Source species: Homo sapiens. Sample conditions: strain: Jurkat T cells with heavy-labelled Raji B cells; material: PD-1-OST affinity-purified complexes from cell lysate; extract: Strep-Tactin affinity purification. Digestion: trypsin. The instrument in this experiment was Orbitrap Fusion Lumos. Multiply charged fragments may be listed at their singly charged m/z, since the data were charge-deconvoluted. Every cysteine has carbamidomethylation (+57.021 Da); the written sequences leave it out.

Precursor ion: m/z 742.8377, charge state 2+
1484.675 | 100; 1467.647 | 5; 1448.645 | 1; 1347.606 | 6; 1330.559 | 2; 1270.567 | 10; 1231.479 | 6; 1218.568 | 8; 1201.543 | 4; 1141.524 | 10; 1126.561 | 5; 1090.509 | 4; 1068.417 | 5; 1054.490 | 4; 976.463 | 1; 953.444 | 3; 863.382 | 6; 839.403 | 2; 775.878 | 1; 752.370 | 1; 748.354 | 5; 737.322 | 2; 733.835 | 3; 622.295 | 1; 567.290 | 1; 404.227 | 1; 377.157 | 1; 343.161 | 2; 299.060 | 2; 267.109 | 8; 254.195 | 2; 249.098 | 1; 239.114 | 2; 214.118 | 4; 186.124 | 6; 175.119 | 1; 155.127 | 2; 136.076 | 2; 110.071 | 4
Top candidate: HEQNIDCGGGYVK(+8) - 0.99
Modifications: a heavy SILAC label on K13
Formula: C55[13C]6H93N17[15N]2O22S
Explained intensity: 75%
Cleavages seen: 9 of 12
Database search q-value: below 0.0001
Protein: Calreticulin (CALR, P27797)
Position in protein: 99-111
Observed mass: 1483.661 Da
Fragment annotation:
imm(H) 110.07
imm(Y) 136.08
y1 155.13
a2 239.11
b2-18 249.10
y2 254.20
b2 267.11
internal NID 343.16
b3-18 377.16
b5 622.30
parent-18^2 733.84
b6 737.32
y7 748.35
y8 863.38
y9 976.46
b10 1068.42
y10 1090.51
y11-17 1201.54
y11 1218.57
b11 1231.48
b12 1330.56
y12 1347.61
parent 1484.68